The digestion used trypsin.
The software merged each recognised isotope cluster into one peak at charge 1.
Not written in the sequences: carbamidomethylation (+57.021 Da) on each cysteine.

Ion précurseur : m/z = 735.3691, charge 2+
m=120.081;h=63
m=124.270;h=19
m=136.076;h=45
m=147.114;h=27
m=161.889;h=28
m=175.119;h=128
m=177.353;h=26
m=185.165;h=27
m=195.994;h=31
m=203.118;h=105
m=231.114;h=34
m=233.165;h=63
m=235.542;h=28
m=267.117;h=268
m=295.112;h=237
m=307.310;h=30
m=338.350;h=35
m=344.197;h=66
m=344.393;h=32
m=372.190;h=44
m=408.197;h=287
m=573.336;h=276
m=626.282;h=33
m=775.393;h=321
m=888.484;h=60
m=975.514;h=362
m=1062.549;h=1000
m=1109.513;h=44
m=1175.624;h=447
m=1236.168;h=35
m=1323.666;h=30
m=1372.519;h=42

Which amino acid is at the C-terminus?
Arginine (R).

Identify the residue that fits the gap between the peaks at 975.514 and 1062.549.
Measured gap 87.035 versus residue mass 87.032: a match to serine (S).

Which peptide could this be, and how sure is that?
{"M[+15.9949]FLSSISDVGIER": "99%"}

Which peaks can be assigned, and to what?
Imm-F 120.081; y1 175.119; b2-CH4SO 231.114; a2 267.117; b2 295.112; b3-CH4SO 344.197; b3 408.197; y5 573.336; y7 775.393; y8 888.484; y9 975.514; y10 1062.549; y11 1175.624

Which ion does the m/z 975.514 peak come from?
The peak at m/z 975.514 belongs to y9, i.e. the last 9 residues (SISDVGIER), charge 1+.

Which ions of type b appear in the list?
b2 and b3.

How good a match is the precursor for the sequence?
Taking 735.3689 as the calculated m/z, the error equals +0.3 ppm.

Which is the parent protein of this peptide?
Ubiquitin thioesterase OTU (LOC113500546, A0A7E5W907, Trichoplusia ni), residues 31 to 43.